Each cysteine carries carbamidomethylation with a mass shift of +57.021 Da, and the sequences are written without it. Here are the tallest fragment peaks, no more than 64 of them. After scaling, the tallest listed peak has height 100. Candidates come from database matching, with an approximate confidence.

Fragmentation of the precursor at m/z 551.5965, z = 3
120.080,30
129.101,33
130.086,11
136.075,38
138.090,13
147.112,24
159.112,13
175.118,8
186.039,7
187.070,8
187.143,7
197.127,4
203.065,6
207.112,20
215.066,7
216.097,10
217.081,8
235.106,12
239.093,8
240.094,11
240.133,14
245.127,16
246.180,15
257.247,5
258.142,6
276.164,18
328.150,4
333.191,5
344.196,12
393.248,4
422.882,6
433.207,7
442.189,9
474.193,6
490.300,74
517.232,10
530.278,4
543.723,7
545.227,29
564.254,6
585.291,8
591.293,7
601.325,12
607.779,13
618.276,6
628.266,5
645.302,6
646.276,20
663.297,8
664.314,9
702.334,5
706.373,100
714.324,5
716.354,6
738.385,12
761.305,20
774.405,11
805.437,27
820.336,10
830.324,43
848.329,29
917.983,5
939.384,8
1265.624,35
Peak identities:
y1 147.112
y2 246.180
y3 393.248
y3^2+ 197.127
y4 490.300
y6 706.373
y7 805.437
b4 474.193
b5 545.227
b6 646.276
b7 761.305
b8 848.329
y1-H2O 129.101
y1-NH3 130.086
y5-H2O 601.325
b6-H2O 628.266
b8-H2O 830.324
a5 517.232
a6 618.276
a8 820.336
int(DS) 203.065
int(TN(+0.98)) 217.081
int(PF) 245.127
int(PFV) 344.196
imm. F 120.080
Putative peptide: DRDSATN(+0.98)SVSEPFVK
Estimated confidence: very likely
Elemental formula: C69H109N19O28 | Matched intensity: 59% | Bond coverage: 10 of 14 | Source protein: Uncharacterized protein (SAMN05444388_10424, A0A1M5M2F8)

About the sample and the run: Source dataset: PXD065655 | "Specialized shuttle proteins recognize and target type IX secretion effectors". Taxon: Flavobacterium johnsoniae. Sample conditions: strain: CJ1827 (streptomycin-resistant derivative of ATCC 17061); material: cell lysate; medium: Casitone Yeast Extract (CYE); extract: anti-GFP co-immunoprecipitation after DSSO cross-linking. Proteolytic enzyme: trypsin. Analysis was carried out on Q Exactive Plus. Fragment peaks have been charge-reduced to 1+ wherever their charge could be determined.